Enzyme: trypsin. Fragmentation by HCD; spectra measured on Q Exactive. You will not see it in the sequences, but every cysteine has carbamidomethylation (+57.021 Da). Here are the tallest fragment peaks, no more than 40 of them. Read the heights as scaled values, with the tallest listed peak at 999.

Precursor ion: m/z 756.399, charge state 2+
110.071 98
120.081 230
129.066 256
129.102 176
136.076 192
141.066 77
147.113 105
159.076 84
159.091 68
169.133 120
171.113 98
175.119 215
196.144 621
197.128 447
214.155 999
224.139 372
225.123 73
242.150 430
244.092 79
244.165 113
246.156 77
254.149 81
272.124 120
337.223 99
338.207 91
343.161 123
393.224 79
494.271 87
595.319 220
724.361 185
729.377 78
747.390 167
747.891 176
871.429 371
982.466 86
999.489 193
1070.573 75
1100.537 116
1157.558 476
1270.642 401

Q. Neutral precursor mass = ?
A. Take the m/z, subtract 1.00728, multiply what remains by 2, and you get 1510.783 Da.

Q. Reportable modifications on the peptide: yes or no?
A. The answer is no.

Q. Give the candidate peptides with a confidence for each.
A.
1) QIIGTQFETTFAR (confidence 0.99)

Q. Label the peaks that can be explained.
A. 214.155 (a2), 1157.558 (y10), 242.150 (b2), 1270.642 (y11), 224.139 (b2-H2O), 871.429 (y7), 120.081 (imm. F), 595.319 (y5), 175.119 (y1), 999.489 (y8), 724.361 (y6), 747.891 (precursor-H2O^2+i), 747.390 (precursor-H2O^2), 1100.537 (y9), 337.223 (b3-H2O), 171.113 (internal IG), 338.207 (b3-NH3), 494.271 (y4), 982.466 (y8-NH3), 159.076 (internal GT), 393.224 (y3), 141.066 (internal GT-H2O), 246.156 (y2), 225.123 (b2-NH3)

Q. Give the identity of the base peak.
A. The m/z 214.155 peak is a2, meaning the first 2 residues (QI), charge 1+, minus CO.

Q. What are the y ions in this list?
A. y1, y2, y3, y4, y5, y6, y7, y8, y9, y10 and y11.

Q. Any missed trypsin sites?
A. Zero missed sites.

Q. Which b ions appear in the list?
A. b2.